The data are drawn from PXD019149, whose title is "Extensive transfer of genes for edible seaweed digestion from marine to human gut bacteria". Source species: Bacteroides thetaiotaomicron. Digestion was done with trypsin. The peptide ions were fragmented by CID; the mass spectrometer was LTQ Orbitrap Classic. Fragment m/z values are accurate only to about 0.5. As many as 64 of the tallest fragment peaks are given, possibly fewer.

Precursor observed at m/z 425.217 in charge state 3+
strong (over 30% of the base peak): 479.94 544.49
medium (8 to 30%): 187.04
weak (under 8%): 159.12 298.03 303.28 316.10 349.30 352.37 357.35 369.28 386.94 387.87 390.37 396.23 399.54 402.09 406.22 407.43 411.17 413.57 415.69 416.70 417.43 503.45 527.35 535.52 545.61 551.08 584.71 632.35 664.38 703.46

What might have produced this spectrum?
DAEIAAAEAERK
Chance of being right: 99%

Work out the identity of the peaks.
y10^2	544.49
y9^2	479.94
b2	187.04
a2	159.12
y10-H2O^2	535.52
b3	316.10
b3-H2O	298.03
y6^2	352.37
y7^2	387.87
y2	303.28